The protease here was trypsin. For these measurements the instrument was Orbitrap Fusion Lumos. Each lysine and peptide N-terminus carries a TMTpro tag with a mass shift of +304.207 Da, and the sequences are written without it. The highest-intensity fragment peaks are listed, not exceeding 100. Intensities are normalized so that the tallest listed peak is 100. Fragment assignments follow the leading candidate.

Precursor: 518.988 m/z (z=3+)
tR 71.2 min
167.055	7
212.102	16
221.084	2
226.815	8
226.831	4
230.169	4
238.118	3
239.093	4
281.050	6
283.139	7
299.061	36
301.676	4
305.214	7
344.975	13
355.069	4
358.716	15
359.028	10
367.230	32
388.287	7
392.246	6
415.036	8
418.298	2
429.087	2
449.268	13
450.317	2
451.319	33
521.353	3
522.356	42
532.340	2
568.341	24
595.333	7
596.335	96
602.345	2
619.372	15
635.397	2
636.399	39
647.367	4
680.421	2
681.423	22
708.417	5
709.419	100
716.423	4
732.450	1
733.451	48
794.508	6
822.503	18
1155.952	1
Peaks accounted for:
451.319 → y1 +K
522.356 → y2 +A
636.399 → y3 +N
733.451 → y4 +P
367.230 → y4++
392.246 → b1 +S
449.268 → b2 +G
596.335 → b3 +F
709.419 → b4 +L
822.503 → b5 +I
619.372 → y3-NH3
716.423 → y4-NH3
358.716 → y4-NH3++
568.341 → a3
681.423 → a4
794.508 → a5
212.102 → PN internal
283.139 → PNA internal
305.214 → whole tag
Peptide candidates:
1. SGFLIPNAK, confident
PTMs: only the fixed ones
Molecular formula: C60[13C]14H121N13[15N]4O18
Share of listed intensity explained: 78%
Cleavages seen: 8 of 8
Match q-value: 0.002
Order taken from the database: none